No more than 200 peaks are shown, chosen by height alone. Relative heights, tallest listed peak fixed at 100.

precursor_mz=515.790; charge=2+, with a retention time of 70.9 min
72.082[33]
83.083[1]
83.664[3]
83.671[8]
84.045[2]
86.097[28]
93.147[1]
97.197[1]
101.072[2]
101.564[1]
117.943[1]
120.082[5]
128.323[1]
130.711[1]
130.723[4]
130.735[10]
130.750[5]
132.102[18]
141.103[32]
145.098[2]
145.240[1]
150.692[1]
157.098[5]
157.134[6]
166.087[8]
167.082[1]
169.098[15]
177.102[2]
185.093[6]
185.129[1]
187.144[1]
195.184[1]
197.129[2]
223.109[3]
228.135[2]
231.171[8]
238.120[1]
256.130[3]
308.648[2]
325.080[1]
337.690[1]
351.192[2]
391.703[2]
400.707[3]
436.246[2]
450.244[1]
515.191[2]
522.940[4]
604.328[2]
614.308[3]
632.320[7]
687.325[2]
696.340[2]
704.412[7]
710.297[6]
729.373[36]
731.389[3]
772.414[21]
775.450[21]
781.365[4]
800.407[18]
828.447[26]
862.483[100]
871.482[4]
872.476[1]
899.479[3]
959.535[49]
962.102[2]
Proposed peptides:
1) APSACRTLVL, near certain
Matched intensity: 68% | Bonds covered: 7 of 9 | Protein's organism: Homo sapiens | Residues whose order the peaks leave open: C5-T7
Fragment annotation: 72.082 = imm V | 86.097 = imm L/I | 132.102 = y1 | 141.103 = a2 | 157.098 = int. PS-CO | 167.082 = int. PS-H2O | 169.098 = b2 | 185.093 = int. PS | 228.135 = a3 | 231.171 = y2 | 238.120 = b3-H2O | 256.130 = b3 | 391.703 = b8-H2O²⁺ | 400.707 = b8²⁺ | 450.244 = b9²⁺ | 687.325 = b7 | 704.412 = y6 | 772.414 = a8 | 775.450 = y7 | 800.407 = b8 | 862.483 = y8 | 871.482 = a9 | 899.479 = b9 | 959.535 = y9

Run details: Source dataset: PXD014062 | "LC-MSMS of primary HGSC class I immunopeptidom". Species: Homo sapiens. Sample conditions: material: ovarian tumor tissue; clinical group: high-grade serous ovarian carcinoma; extract: MHC class I immunoprecipitated peptides (W6/32). Proteolytic digestion was not part of the sample preparation. Note that the instrument was Q Exactive HF.